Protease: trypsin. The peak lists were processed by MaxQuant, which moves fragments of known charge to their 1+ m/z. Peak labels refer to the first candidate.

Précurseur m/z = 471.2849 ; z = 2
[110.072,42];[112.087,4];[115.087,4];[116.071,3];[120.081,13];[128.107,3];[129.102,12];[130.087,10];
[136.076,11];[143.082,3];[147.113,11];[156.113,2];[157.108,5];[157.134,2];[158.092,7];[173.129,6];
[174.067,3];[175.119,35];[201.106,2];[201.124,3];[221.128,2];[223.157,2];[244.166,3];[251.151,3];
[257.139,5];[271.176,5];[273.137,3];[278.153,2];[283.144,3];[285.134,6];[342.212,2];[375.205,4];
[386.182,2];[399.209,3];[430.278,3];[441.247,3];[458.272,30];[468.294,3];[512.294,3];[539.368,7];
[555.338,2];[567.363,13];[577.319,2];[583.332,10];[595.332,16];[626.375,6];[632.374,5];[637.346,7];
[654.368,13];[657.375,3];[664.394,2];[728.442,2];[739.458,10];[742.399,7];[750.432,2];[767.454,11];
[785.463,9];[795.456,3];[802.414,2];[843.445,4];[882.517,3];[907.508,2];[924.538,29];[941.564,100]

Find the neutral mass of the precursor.
It comes to 940.555 Da, via (m/z − 1.00728) × 2.

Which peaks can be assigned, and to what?
175.12 → y(1)
430.28 → y(4)
728.44 → y(7)
785.46 → y(8)
399.21 → b(4)
512.29 → b(5)
583.33 → b(6)
654.37 → b(7)
767.45 → b(8)
157.11 → y(1)-H2O
158.09 → y(1)-NH3
271.18 → y(2)-NH3
342.21 → y(3)-NH3
637.35 → b(7)-NH3
750.43 → b(8)-NH3
555.34 → a(6)
626.38 → a(7)
739.46 → a(8)
941.56 → parent
112.09 → imm(R-NH3)

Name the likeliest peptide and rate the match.
  RGNALAALR (prob. 0.99)